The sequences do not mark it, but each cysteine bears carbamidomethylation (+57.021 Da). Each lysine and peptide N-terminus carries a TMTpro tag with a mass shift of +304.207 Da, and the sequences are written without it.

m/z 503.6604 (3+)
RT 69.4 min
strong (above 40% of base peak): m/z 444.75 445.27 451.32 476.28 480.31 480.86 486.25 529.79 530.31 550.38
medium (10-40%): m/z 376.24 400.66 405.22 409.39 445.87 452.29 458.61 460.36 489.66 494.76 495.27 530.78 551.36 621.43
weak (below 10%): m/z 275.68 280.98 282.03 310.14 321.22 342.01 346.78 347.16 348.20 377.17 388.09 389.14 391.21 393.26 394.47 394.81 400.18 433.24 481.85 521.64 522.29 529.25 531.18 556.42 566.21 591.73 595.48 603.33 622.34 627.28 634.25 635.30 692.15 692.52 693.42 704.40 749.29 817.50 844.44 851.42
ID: VAQTIAAVK
Chance of being right: 99%
PTMs: only the fixed ones
Chemical formula: C56[13C]14H123N13[15N]4O18
Calculated mass: 1507.9583 Da
Mass error: +0.7 ppm
Explained intensity: 47%
Bond coverage: 5 of 8
Protein match: Biotin synthase (bioB, A0A291Q0Y7)
Protein positions: 125-133
Species: Streptomyces formicae
Neutral mass: 1507.959 Da
Marked peaks:
451.32: y1 +K
550.38: y2 +V
621.43: y3 +A
692.52: y4 +A
346.78: y4(2+)
704.40: b4
817.50: b5 +I
409.39: b5(2+)
444.75: b6(2+) +A
480.31: b7(2+) +A
530.31: b8(2+) +V
433.24: y1-H2O
400.18: b5-H2O(2+)
376.24: a1
452.29: y1 isotope
551.36: y2 isotope

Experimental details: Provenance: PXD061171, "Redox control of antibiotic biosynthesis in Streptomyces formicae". Derived from Streptomyces formicae. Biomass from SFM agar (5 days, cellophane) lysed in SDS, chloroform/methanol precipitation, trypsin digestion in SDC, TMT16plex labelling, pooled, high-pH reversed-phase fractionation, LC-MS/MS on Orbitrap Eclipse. The protease used was trypsin. Mass spectrometer: Orbitrap Eclipse. Fragmentation method: CID. The fragment scans are low resolution (about ±0.5 m/z).